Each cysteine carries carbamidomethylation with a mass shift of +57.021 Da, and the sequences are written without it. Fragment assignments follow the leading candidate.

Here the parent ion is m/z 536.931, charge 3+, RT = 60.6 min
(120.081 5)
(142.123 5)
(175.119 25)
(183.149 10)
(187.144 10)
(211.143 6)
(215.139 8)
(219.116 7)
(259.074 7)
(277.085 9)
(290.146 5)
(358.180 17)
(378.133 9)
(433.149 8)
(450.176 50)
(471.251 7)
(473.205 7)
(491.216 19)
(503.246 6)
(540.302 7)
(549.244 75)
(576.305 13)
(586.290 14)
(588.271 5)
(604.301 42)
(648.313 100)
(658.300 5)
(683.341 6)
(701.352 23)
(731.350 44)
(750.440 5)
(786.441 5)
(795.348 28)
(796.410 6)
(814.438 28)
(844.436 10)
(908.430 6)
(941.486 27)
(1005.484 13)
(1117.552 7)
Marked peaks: y1 +R at 175.119, y2 +D at 290.146, y3 +C at 450.176, y4 +V at 549.244, y5 +V at 648.313, y6 +M[Oxidation] at 795.348, y7 +L at 908.430, y8 +P at 1005.484, y8²⁺ at 503.246, b2 +LT at 215.139, b4 +EM[Oxidation] at 491.216, b5 +L at 604.301, b6 +P at 701.352, b7 +L at 814.438, y3-NH3 at 433.149, y6-CH4SO at 731.350, y7-CH4SO at 844.436, y8-CH4SO at 941.486, y8-CH4SO²⁺ at 471.251, b4-H2O at 473.205, b5-CH4SO at 540.302, b5-H2O at 586.290, b6-H2O at 683.341, b7-CH4SO at 750.440, a2 at 187.144, a5 at 576.305, a7 at 786.441, internal-LP-CO at 183.149, internal-LP at 211.143, internal-EM[Oxidation]-H2O at 259.074, internal-EM[Oxidation] at 277.085, internal-M[Oxidation]LP at 358.180, internal-TEM[Oxidation] at 378.133
Best match: LTEM[Oxidation]LPLM[Oxidation]VVCDR, probability 0.99
Modified residues: oxidation on M4 and oxidation on M8 | Chemical formula: C67H117N17O22S3 | Intensity explained: 94% | Species: Sordaria macrospora | Measured neutral mass: 1607.771 Da | Order not fixed by the main ion series: L1-T2, E3-M4

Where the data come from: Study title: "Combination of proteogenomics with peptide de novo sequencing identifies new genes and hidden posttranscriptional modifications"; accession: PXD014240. Sample source (organism): Sordaria macrospora. The sample: strain: R19027 (wild type); genotype: wild type; genome: PRJNA391581; material: mycelium; time: 7 days; medium: BMM liquid medium; method: trypsin digestion, pH 8. The protease used was trypsin.